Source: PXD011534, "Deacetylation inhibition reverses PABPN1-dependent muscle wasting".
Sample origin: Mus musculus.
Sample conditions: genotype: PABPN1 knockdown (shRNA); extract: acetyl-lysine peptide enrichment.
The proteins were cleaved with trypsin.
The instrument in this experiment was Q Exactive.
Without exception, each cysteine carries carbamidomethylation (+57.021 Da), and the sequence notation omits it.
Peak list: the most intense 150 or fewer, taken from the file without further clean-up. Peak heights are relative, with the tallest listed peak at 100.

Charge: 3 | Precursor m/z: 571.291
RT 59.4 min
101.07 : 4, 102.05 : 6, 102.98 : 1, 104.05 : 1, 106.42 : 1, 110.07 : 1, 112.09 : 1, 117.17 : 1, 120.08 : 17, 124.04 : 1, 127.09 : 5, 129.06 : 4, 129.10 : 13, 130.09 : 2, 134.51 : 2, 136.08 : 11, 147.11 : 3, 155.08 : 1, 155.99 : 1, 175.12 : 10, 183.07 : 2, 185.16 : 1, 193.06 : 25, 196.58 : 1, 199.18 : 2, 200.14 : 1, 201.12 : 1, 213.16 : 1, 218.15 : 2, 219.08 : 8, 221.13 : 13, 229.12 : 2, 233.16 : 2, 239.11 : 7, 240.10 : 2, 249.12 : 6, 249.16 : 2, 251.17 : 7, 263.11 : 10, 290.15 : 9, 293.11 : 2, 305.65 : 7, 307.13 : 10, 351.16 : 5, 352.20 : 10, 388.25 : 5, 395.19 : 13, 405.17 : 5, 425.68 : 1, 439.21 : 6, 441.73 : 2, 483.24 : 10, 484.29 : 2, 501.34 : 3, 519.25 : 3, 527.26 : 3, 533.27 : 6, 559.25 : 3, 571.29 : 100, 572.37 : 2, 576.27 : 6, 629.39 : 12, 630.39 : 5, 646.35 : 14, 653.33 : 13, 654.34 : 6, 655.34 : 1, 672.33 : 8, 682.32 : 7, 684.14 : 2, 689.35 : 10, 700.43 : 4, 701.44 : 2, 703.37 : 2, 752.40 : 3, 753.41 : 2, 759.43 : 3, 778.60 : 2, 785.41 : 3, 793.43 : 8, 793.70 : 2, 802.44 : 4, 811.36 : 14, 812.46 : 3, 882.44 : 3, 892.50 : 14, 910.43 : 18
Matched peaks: 102.05 [immonium E]; 112.09 [immonium R-NH3]; 120.08 [immonium F]; 136.08 [immonium Y]; 175.12 [y1]; 290.15 [y2]; 405.17 [y3]; 519.25 [b5]; 559.25 [y4-NH3]; 576.27 [y4]; 672.33 [y5-NH3]; 682.32 [b6]; 689.35 [y5]; 785.41 [y6-NH3]; 802.44 [y6]; 811.36 [b7]; 910.43 [b8]
Peptide: KDAGFYEVILK[Carbamyl]DDR
Confidence: probable
Lower-ranked matches: none
Modifications: carbamylation on K11
Formula: C76H118N20O25
Calculated monoisotopic mass: 1710.8577 Da
Intensity explained: 24%
Backbone bonds with an ion: 9 of 13
Species: Mus musculus
Measured neutral mass: 1710.851 Da
Order not shown by the fragments: K1-F5